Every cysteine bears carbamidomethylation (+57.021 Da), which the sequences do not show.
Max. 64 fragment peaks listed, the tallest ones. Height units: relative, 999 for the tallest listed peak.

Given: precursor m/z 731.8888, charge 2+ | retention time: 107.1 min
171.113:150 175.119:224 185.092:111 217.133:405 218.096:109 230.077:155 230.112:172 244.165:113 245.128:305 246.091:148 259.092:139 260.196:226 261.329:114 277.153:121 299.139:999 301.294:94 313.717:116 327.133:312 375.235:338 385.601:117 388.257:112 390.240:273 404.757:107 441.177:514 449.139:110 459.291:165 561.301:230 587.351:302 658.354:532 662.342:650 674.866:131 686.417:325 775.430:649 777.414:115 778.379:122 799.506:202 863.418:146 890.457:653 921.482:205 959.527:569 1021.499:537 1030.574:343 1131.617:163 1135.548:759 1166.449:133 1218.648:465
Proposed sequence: FPSTACLVQAQLK (confident)
Mods: only the fixed ones | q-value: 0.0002 | Protein match: Beta-ketoacyl-[acyl-carrier-protein] synthase III (fabH, O67185) | Location: 86-98 | Protein's organism: Aquifex aeolicus | Residues whose order the peaks leave open: L12-K13
Peaks accounted for:
mz,ion
959.527,y8
658.354,y12^2
1218.648,y11
217.133,a2
1030.574,y9
686.417,y6
245.128,b2
587.351,y5
260.196,y2
799.506,y7
459.291,y4
1131.617,y10
388.257,y3
Further peaks fit a co-eluting peptide: YYNMDITADSLR (2+), giving y1 175.119, b2 327.133, y3 375.235, b3 441.177, y5 561.301, y6 662.342, y7 775.430, y8 890.457, y9 1021.499

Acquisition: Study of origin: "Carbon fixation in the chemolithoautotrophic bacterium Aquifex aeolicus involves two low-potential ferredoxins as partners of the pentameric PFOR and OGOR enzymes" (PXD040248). Origin (species): Aquifex aeolicus. Sample details: strain: VF5; material: cells; medium: SME mineral medium with H2/CO2 and thiosulfate; time: late exponential phase; extract: soluble fraction. The protease here was trypsin. The peptide ions were fragmented by HCD; the mass spectrometer was Q Exactive.